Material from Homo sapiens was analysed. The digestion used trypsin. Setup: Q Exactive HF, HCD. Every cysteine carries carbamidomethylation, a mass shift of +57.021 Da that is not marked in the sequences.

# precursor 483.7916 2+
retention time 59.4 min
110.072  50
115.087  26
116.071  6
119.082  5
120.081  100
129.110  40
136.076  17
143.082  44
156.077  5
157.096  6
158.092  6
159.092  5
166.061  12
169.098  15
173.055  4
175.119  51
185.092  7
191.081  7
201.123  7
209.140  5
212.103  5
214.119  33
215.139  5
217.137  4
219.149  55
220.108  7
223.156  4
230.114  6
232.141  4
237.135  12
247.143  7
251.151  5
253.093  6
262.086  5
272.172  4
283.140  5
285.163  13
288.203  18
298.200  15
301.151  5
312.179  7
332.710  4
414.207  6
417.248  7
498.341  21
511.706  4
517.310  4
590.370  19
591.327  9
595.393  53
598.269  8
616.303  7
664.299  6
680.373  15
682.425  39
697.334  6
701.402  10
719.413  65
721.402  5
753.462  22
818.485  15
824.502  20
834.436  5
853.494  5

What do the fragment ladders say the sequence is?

Precursor (2+) at m/z 483.7916: neutral mass 965.569 Da.

y series (read from the C-terminus; start 19.018, water plus a proton):
y1 175.119: +156.101 = R
y2 288.203: +113.084 = L/I
y4 498.341: +210.138 = a gap consistent with L/I + P
y5 595.393: +97.052 = P
y6 682.425: +87.032 = S
y7 753.462: +71.037 = A
y8 824.502: +71.040 = A
How far from the last y ion to MH+? 142.07 = tentatively A + A

In the b series, reading runs from the N-terminus and begins at a proton (1.007):
b2 143.082: +142.075 = tentatively A + A
b3 214.119: +71.037 = A

Together the steps give (142.075 Da)AASP(210.138 Da)LR, with each open stretch written as its mass. L = Leu or Ile.

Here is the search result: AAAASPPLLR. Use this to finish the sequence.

AA weighs 142.074, for the gap of 142.075.
PL weighs 210.137, for the gap of 210.138.
The whole peptide comes to 965.566 Da, against 965.569 measured.

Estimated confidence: 99%
Explained peaks:
115.087 a2
143.082 b2
158.092 y1-NH3
175.119 y1
212.103 int AAS-H2O
214.119 b3
230.114 int AAS
288.203 y2
298.200 y5²⁺
301.151 int AAAS
332.710 y6-H2O²⁺
498.341 y4
595.393 y5
682.425 y6
753.462 y7
824.502 y8